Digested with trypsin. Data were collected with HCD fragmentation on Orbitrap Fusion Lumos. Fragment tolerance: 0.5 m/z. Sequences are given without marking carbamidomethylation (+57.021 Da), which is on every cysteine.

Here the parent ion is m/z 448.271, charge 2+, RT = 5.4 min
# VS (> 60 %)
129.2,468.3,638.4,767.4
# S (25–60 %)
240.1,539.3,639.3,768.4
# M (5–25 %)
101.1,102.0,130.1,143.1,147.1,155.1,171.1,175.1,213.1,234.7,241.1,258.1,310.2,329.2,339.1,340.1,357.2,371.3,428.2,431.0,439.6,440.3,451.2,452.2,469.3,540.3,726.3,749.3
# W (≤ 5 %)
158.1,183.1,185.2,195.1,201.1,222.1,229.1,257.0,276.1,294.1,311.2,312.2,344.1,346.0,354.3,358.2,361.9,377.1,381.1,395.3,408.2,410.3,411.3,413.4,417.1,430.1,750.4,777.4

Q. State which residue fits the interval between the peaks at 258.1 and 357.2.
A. The difference is 99.1, which corresponds to valine (V), residue mass 99.1.

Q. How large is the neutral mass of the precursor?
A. Multiplying (m/z − 1.00728) by 2 gives a neutral mass of 894.527 Da.

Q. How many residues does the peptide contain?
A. The peptide is 8 residues long.

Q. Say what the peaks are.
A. 175.1 y1 | 371.3 y3 | 468.3 y4 | 234.7 y4^2 | 539.3 y5 | 638.4 y6 | 767.4 y7 | 258.1 b2 | 357.2 b3 | 428.2 b4 | 158.1 y1-17 | 354.3 y3-17 | 451.2 y4-17 | 749.3 y7-18 | 240.1 b2-18 | 339.1 b3-18 | 340.1 b3-17 | 101.1 a1 | 329.2 a3 | 358.2 b3 iso1 | 452.2 y4-17 iso1 | 469.3 y4 iso1 | 540.3 y5 iso1 | 639.3 y6 iso1 | 768.4 y7 iso1

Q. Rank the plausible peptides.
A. KEVAPPVR, secure

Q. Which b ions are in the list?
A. b2, b3 and b4.